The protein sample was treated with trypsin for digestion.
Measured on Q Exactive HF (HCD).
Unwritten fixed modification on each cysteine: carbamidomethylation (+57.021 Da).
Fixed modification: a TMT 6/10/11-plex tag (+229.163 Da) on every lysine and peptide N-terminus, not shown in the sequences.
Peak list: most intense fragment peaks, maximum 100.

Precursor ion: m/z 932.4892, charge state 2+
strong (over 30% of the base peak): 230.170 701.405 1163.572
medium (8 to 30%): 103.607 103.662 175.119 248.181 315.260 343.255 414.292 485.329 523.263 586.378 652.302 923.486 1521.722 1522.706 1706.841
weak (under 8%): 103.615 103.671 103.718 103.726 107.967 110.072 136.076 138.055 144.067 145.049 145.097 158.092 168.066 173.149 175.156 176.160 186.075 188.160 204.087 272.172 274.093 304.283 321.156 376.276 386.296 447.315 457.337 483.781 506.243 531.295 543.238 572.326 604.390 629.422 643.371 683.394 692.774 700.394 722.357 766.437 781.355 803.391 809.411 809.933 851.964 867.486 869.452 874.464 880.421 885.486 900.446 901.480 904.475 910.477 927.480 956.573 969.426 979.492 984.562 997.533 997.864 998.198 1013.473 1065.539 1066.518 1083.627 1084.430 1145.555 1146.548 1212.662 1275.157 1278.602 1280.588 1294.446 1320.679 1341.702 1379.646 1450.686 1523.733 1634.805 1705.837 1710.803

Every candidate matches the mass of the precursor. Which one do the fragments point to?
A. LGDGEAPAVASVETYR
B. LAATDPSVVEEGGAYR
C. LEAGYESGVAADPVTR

Option B, LAATDPSVVEEGGAYR. Matched b and y ions per candidate: 5 for A, 22 for B and 5 for C.

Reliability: 0.99
Fragment assignments: 136.076 Y immonium; 158.092 y1-NH3; 175.119 y1; 230.170 tag ion; 315.260 a1; 321.156 y2-NH3; 343.255 b1; 386.296 a2; 414.292 b2; 457.337 a3; 485.329 b3; 523.263 y5; 586.378 b4; 652.302 y6; 683.394 b5-H2O; 701.405 b5; 781.355 y7; 867.486 b7-H2O; 880.421 y8; 885.486 b7; 923.486 p-H2O++; 979.492 y9; 984.562 b8; 1066.518 y10; 1083.627 b9; 1145.555 y11-H2O; 1146.548 y11-NH3; 1163.572 y11; 1212.662 b10; 1278.602 y12; 1341.702 b11; 1379.646 y13; 1450.686 y14; 1521.722 y15